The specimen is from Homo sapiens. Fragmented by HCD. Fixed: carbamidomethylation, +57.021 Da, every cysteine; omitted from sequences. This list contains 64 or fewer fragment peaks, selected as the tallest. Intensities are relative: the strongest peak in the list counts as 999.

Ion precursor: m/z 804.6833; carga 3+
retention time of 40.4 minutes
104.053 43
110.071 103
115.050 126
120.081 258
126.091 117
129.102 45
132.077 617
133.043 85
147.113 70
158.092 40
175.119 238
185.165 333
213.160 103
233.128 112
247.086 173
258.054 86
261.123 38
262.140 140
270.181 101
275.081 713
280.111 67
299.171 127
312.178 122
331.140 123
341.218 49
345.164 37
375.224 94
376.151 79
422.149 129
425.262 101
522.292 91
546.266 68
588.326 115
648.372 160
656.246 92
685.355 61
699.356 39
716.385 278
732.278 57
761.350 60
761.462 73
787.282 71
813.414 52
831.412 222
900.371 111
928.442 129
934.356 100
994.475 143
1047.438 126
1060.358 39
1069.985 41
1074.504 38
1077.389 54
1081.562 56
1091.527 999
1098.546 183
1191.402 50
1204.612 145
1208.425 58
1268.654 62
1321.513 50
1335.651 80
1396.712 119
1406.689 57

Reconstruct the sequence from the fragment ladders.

Charge 3+ and m/z 804.6833 put the neutral mass of the precursor at 2411.028 Da.

y-ion series, C-terminus onward, starting at 19.018 (water plus a proton):
y1 175.119: +156.101 = R
y2 312.178: +137.059 = H
y3 425.262: +113.084 = L/I
y4 588.326: +163.064 = Y
y5 716.385: +128.059 = Q
y6 831.412: +115.027 = D
y7 994.475: +163.063 = Y
y8 1091.527: +97.052 = P
y9 1204.612: +113.085 = L/I
y10 1335.651: +131.039 = M
y11 1406.689: +71.038 = A
Going from the last y ion to the whole peptide (MH+): 1005.35 = an unread stretch

b-ion ladder, read starting at the N-terminus, from a single proton (1.007):
b2 275.081: +274.074 = a mass that would fit C(+57.02) + N
b3 422.149: +147.068 = F
b ion 1077.389: +655.240 = an unread stretch
b ion 1208.425: +131.036 = M
b ion 1321.513: +113.088 = L/I

Between the cleavages of b 422.149 and y 1406.689, by the precursor mass: 584.20 = an unread stretch

These singly charged ions give only part of the sequence: {274.074}F{584.20}AMLPYDQYLHR. Mass does not tell L from I, so L stands for either.

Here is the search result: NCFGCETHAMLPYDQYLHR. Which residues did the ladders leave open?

The gap of 274.074 is NC[Carbamidomethyl], calculated 274.074.
The gap of 584.20 is GC[Carbamidomethyl]ETH, calculated 584.201.
The peptide's calculated mass is 2411.025 Da.

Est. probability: 99%
Interpreted peaks: 104.053 (imm M), 110.071 (imm H), 120.081 (imm F), 133.043 (imm C(cam)), 158.092 (y1-NH3), 175.119 (y1), 233.128 (PY-CO internal), 247.086 (a2), 258.054 (b2-NH3), 261.123 (PY internal), 275.081 (b2), 312.178 (y2), 376.151 (PYD internal), 422.149 (b3), 425.262 (y3), 546.266 (y8 2+), 588.326 (y4), 699.356 (y5-NH3), 716.385 (y5), 831.412 (y6), 994.475 (y7), 1060.358 (b9-NH3), 1074.504 (y8-NH3), 1077.389 (b9), 1091.527 (y8), 1191.402 (b10-NH3), 1204.612 (y9), 1208.425 (b10), 1321.513 (b11), 1335.651 (y10), 1406.689 (y11)